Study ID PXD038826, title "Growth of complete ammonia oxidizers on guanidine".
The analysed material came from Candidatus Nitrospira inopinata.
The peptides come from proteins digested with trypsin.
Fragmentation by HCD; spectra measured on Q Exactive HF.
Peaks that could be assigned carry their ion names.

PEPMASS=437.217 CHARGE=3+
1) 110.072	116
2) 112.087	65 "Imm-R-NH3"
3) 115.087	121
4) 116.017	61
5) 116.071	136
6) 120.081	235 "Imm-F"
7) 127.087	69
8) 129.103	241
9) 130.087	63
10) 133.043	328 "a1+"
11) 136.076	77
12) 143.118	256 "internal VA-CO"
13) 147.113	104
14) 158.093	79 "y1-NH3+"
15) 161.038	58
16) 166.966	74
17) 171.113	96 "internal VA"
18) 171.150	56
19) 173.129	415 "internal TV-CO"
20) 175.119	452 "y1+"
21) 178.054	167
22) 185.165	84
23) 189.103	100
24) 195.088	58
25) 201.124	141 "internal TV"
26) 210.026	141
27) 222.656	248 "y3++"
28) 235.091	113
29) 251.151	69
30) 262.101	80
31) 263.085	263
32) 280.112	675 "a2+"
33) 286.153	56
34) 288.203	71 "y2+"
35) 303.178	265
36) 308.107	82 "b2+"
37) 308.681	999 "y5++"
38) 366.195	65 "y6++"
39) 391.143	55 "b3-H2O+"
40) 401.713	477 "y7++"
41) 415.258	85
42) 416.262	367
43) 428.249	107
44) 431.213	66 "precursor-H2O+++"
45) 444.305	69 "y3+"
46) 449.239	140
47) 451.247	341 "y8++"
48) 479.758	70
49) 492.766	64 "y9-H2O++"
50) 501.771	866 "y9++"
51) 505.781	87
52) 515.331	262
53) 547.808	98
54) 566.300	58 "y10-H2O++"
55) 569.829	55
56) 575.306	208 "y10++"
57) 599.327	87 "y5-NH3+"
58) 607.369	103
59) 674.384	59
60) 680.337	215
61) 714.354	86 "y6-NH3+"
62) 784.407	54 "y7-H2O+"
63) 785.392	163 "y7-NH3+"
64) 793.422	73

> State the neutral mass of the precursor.
1308.629 Da, from (m/z − 1.00728) × 3.

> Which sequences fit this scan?
C[Carbamidomethyl]FTVADGDRLR
Conf.: 99%
Also possible: -

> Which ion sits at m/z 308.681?
It is y5++ at m/z 308.681: the last 5 residues (GDRLR), charge 2+.